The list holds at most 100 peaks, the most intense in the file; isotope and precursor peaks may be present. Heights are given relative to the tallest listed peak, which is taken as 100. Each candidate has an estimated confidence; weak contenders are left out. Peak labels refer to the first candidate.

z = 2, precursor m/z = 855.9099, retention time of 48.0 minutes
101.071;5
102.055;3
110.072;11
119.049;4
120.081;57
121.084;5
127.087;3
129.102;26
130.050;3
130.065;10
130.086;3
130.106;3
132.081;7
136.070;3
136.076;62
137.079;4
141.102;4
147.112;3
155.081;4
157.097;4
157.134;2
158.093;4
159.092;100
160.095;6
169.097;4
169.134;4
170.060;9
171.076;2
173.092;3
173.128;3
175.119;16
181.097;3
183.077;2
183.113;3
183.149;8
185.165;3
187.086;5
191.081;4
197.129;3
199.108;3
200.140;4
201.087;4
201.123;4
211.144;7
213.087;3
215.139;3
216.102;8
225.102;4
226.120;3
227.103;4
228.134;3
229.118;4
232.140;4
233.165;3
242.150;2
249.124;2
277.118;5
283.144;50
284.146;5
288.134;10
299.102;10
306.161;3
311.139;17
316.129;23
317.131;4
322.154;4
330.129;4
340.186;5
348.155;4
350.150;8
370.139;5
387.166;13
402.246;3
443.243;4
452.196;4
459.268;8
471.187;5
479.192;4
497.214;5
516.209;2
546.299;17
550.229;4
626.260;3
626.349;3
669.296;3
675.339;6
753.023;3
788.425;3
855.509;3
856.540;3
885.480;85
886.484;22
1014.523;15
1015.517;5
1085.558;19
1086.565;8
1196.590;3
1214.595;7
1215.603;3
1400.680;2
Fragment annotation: 175.119 -> y1; 232.140 -> y2; 402.246 -> y4; 459.268 -> y5; 546.299 -> y6; 675.339 -> y7; 788.425 -> y8; 885.480 -> y9; 443.243 -> y9^2; 1014.523 -> y10; 1085.558 -> y11; 1214.595 -> y12; 1400.680 -> y13; 311.139 -> b2; 497.214 -> b3; 626.260 -> b4; 158.093 -> y1-NH3; 1196.590 -> y12-H2O; 283.144 -> a2; 173.092 -> int(EA-CO); 183.077 -> int(EA-H2O); 183.149 -> int(PL-CO); 199.108 -> int(EP-CO); 201.087 -> int(EA); 211.144 -> int(PL); 227.103 -> int(EP); 228.134 -> int(GGL); 288.134 -> int(WE-CO); 316.129 -> int(WE); 322.154 -> int(YW-CO); 330.129 -> int(EAE); 340.186 -> int(EPL); 350.150 -> int(YW); 387.166 -> int(WEA); 479.192 -> int(YWE); 516.209 -> int(WEAE); 550.229 -> int(YWEA); 102.055 -> E immonium; 120.081 -> F immonium; 136.076 -> Y immonium; 159.092 -> W immonium; 121.084 -> F immonium iso1; 137.079 -> Y immonium iso1; 160.095 -> W immonium iso1; 284.146 -> a2 iso1; 317.131 -> int(WE) iso1; 886.484 -> y9 iso1; 1086.565 -> y11 iso1; 1215.603 -> y12 iso1
Leading candidate: FYWEAEPLESGGLGR
Conf.: high, 99%
Molecular formula: C79H111N19O24 | Theoretical neutral mass: 1709.8049 Da | Precursor mass error: +0.2 ppm | Neutral mass: 1709.805 Da | Order taken from the database: F1-Y2, G12-L13

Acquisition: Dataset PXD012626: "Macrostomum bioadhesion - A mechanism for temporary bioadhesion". organism=Macrostomum lignano. For digestion, trypsin was used. The measurements used Q Exactive as the mass spectrometer and HCD for fragmentation.